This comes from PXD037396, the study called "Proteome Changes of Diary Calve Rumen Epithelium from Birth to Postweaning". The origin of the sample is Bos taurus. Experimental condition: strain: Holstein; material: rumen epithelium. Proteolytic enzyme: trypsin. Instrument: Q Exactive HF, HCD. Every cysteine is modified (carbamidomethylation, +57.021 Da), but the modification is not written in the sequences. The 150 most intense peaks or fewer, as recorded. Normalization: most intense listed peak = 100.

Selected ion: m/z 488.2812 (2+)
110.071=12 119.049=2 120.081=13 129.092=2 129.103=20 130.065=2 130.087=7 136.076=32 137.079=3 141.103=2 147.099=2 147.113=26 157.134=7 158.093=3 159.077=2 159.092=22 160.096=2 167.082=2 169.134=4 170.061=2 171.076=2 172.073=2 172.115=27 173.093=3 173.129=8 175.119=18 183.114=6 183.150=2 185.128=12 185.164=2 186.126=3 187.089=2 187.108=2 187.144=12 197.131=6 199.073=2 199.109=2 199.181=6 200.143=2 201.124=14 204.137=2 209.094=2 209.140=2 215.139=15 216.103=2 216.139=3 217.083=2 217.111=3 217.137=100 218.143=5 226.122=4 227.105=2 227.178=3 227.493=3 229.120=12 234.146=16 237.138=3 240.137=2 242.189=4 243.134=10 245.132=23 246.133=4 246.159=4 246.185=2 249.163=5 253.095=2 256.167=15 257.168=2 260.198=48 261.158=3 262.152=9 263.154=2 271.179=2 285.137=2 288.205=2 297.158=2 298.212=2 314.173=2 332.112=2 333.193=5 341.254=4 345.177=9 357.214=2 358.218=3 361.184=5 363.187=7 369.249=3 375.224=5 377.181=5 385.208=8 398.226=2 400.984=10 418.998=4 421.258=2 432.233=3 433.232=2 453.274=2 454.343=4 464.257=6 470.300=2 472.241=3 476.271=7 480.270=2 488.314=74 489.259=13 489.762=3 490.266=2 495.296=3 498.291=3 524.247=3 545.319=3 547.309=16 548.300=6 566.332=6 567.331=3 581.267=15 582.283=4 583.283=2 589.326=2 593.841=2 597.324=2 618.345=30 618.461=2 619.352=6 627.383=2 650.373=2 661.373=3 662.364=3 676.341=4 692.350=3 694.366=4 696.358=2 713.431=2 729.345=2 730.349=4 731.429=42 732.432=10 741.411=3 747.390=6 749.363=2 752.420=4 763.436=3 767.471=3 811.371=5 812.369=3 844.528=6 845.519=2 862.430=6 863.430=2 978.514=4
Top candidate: MIIAALESK [high]
Monoisotopic mass: 974.5471 Da
Bond coverage: 8 of 8
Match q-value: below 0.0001
Species: Bos taurus
Interpreted peaks: 129.10 [y1-H2O], 130.09 [y1-NH3], 147.11 [y1], 217.14 [a2], 234.15 [y2], 245.13 [b2], 246.13 [b2 M+1], 256.17 [internal IAA], 257.17 [internal IAA M+1], 298.21 [internal IIA], 314.17 [internal ALE], 345.18 [y3-H2O], 357.21 [y7-H2O^2], 358.22 [b3], 363.19 [y3], 369.25 [internal IIAA], 385.21 [internal AALE], 476.27 [y4], 547.31 [y5], 618.35 [y6], 619.35 [y6 M+1], 713.43 [y7-H2O], 731.43 [y7], 732.43 [y7 M+1], 844.53 [y8]
Looks chimeric with: KLVIPSELGYGER, charge 3, m/z 487.61; its peaks: 175.12 [y1], 341.25 [b3], 361.18 [y3], 524.25 [y4], 581.27 [y5], 767.47 [b7]